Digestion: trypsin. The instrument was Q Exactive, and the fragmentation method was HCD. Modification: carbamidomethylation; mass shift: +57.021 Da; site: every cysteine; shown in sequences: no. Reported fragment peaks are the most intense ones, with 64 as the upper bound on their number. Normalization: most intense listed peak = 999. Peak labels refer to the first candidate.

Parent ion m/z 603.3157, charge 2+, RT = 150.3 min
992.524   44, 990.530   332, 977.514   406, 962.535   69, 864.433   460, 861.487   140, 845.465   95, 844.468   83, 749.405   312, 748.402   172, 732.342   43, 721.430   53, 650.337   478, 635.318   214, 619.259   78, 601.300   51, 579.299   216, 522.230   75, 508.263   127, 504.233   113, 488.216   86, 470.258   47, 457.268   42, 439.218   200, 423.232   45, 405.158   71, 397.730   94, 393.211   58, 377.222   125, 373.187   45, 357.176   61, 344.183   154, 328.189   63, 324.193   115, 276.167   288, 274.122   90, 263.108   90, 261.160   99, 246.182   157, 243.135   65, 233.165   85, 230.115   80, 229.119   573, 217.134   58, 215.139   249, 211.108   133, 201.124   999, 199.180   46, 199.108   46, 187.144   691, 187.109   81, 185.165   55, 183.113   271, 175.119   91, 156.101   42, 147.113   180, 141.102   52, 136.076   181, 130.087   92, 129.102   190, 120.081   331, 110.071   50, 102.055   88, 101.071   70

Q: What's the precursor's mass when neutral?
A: That works out to 1204.617 Da: (m/z − 1.00728) × 2.

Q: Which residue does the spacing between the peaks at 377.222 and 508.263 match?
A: They sit 131.041 apart, and that matches methionine (M) (residue mass 131.040).

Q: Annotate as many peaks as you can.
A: y1 (147.113), y2 (246.182), y3 (377.222), y4 (508.263), y5 (579.299), y6 (650.337), y7 (749.405), y8 (864.433), y9 (977.514), b2 (229.119), y1-H2O (129.102), y1-NH3 (130.087), b2-H2O (211.108), b3-H2O (324.193), b4-H2O (439.218), a1 (102.055), a2 (201.124), internal AAM (274.122), internal VLD (328.189), internal DVAA (357.176)

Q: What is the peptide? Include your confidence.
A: EVLDVAAMMVK
Reliability: confident
Other candidates: none close